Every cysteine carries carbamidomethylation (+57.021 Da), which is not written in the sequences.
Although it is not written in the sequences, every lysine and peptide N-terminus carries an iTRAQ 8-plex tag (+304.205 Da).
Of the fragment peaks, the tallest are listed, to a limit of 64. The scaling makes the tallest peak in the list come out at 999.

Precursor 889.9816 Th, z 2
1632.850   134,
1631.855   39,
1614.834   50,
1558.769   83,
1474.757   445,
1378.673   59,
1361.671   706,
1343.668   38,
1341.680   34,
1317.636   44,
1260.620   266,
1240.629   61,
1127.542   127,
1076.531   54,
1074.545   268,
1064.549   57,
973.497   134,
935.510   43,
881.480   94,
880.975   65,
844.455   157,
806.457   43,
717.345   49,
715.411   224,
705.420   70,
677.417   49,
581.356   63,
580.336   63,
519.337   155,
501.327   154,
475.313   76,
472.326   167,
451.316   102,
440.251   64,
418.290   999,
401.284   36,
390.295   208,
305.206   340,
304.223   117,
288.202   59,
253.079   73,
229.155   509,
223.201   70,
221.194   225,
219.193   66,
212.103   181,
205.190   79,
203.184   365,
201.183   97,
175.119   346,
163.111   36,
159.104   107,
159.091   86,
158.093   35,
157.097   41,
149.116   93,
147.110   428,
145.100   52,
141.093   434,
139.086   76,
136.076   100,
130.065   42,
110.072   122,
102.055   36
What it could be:
  ITWTEEGGEAILR: secure
Modifications: only the fixed ones; Elemental formula: C72[13C]7H127N20[15N]O25; Precursor error: -1.7 ppm; Bonds covered: 10 of 12; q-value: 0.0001; Protein: Putative vanin-like protein 1 (C7M84_010295, A0A3R7Q8P6); Protein positions: 63-75; Precursor neutral mass: 1777.949 Da; Peptide ends: one end was not made by the enzyme
Matched peaks: 418.290 b1, 1361.671 y12, 175.119 y1, 1074.545 y10, 1260.620 y11, 715.411 y7, 390.295 a1, 472.326 y4, 844.455 y8, 519.337 b2, 501.327 b2-H2O, 973.497 y9, 881.480 parent-NH3(2+), 159.091 Imm-W, 705.420 b3, 880.975 parent-H2O(2+), 1378.673 b10, 288.202 y2, 1064.549 b6, 677.417 a3, 806.457 b4, 935.510 b5, 1343.668 y12-H2O, 102.055 Imm-E, 401.284 y3, 158.093 y1-NH3

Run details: Organism(s): Penaeus vannamei. Sample details: material: hepatopancreas; treatment: white spot syndrome virus infection; time: 12 h post infection. Enzyme: trypsin. Data acquired on Q Exactive HF.